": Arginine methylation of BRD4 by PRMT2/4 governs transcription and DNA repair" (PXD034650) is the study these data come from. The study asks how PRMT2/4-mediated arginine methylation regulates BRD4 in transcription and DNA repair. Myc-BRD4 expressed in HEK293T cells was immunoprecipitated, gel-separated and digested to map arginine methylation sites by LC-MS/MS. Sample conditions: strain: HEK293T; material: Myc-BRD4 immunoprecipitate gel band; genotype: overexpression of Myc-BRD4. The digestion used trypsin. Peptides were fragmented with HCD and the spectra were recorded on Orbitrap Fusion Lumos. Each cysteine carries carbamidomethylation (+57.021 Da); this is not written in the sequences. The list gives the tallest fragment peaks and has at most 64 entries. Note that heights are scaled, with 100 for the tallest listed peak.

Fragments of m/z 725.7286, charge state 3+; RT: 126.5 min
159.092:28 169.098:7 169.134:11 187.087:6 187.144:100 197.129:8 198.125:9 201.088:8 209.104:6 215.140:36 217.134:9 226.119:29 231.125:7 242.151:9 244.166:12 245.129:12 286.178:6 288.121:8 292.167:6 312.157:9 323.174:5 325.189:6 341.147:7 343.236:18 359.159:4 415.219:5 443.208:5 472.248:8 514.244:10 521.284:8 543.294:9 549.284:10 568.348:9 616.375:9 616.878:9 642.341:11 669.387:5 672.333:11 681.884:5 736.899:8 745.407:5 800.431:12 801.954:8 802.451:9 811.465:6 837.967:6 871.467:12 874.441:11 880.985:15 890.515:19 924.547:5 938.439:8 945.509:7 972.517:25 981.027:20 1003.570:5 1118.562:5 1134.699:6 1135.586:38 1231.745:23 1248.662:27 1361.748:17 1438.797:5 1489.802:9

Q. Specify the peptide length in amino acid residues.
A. The peptide is 21 residues long.

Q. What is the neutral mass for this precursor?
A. In daltons, 2174.164, from (m/z − 1.00728) × 3.

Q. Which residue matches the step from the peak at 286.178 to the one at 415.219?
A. Here the gap is 129.041, a match for glutamate (E) with its residue mass of 129.043.

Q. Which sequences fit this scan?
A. {"TLAESALQLLYTAKEAGGNPK": "99%"}

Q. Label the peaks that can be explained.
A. 244.166 y2 | 472.248 y5 | 543.294 y6 | 672.333 y7 | 800.431 y8 | 871.467 y9 | 972.517 y10 | 1135.586 y11 | 1248.662 y12 | 1361.748 y13 | 1489.802 y14 | 745.407 y14++ | 801.954 y15++ | 945.509 y18++ | 981.027 y19++ | 215.140 b2 | 286.178 b3 | 415.219 b4 | 880.985 b17++ | 1118.562 y11-NH3 | 736.899 y14-NH3++ | 197.129 b2-H2O | 187.144 a2 | 201.088 internal-AE | 242.151 internal-LQ | 288.121 internal-AES | 359.159 internal-AESA | 802.451 y15++ iso1

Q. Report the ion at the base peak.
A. m/z 187.144 is labelled a2, which refers to the first 2 residues (TL), charge 1+, minus CO.

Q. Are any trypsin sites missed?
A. 1 skipped, after K14.

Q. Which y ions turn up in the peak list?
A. y2, y5, y6, y7, y8, y9, y10, y11, y12, y13, y14, y15, y18 and y19.